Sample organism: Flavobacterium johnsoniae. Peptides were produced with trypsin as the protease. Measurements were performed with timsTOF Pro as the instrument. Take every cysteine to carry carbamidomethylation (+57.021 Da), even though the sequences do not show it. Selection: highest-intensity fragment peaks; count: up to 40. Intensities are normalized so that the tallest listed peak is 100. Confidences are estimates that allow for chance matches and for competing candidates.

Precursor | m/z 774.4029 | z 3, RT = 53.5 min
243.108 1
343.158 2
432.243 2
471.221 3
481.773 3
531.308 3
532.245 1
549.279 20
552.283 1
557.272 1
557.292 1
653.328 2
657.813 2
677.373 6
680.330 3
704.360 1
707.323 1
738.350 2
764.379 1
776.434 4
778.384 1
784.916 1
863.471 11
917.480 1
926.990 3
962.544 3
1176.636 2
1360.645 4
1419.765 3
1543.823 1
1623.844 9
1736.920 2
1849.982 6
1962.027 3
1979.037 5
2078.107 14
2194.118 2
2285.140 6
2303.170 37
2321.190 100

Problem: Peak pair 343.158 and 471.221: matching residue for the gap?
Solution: Gap of 128.063 observed, consistent with residue mass 128.059 for glutamine (Q).

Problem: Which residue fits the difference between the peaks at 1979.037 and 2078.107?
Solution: The distance between the peaks is 99.070, which fits the residue mass of valine (V), 99.068.

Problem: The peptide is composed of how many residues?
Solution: 21 residues long.

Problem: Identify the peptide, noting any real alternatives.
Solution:
1. QDVQNLGFKDDVVSVKPGYGR (0.99)

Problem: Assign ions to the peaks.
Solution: 343.16 [b3], 432.24 [y8(2+)], 471.22 [b4], 481.77 [y9(2+)], 531.31 [y10(2+)], 532.25 [y5-17], 549.28 [y5], 677.37 [y6], 680.33 [b12(2+)], 738.35 [b7-17], 764.38 [b14-18(2+)], 776.43 [y7], 863.47 [y8], 917.48 [y17-17(2+)], 926.99 [b17-17(2+)], 962.54 [y9], 1176.64 [y11], 1419.77 [y13], 1623.84 [y15], 1736.92 [y16], 1962.03 [y18-17], 1979.04 [y18], 2078.11 [y19], 2321.19 [precursor]

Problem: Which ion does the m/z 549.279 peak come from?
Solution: Ion: y5. m/z: 549.279. Corresponds to the last 5 residues (PGYGR), charge 1+.

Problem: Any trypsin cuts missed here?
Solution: Count: 1. Location: after K9.